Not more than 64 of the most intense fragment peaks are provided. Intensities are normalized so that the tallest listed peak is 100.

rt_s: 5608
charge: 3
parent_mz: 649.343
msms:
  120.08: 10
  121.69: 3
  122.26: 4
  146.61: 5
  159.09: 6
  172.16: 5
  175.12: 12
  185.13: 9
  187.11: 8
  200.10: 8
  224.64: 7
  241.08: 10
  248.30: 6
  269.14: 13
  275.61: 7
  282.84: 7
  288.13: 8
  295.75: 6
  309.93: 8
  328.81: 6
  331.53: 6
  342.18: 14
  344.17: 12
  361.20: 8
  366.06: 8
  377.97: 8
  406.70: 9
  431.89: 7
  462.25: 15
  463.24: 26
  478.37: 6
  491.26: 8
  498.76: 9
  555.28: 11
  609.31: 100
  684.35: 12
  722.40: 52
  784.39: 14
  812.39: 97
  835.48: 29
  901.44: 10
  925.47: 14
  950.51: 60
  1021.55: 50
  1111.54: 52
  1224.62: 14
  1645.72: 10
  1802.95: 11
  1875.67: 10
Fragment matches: 175.12 is y1+; 361.20 is y2+; 462.25 is y3+; 609.31 is y4+; 722.40 is y5+; 835.48 is y6+; 950.51 is y7+; 1021.55 is y8+; 555.28 is b5+; 342.18 is b6++; 812.39 is b7+; 406.70 is b7++; 925.47 is b8+; 463.24 is b8++; 498.76 is b9++; 1111.54 is b10+; 1224.62 is b11+; 344.17 is y2-NH3+; 269.14 is b5-H2O++; 784.39 is a7+; 185.13 is internal-LA; 200.10 is internal-AQ; 288.13 is internal-TW; 120.08 is imm. F; 159.09 is imm. W
Matches:
- REPTAQELADLLFTWR (secure, 99%)
PTMs: none
Explained intensity: 79%
Bond coverage: 11 of 15
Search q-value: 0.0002
Protein: Bifunctional purine biosynthesis protein PurH (purH, A0A2K8U2P2)
Protein positions: 399-414
Observed mass: 1945.007 Da

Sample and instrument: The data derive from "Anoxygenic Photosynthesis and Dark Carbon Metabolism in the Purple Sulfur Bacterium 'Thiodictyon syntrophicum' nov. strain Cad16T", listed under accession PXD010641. Sample source (organism): Candidatus Thiodictyon syntrophicum str. Cad16. Conditions of this sample: strain: Cad16T; genome: GCA_002813775.1; material: cells from in situ dialysis bag culture; medium: autotrophic Pfennig's medium II; setting: Lake Cadagno chemocline, in situ. The peptides result from digestion with trypsin. Instrument and fragmentation method: Q Exactive, HCD.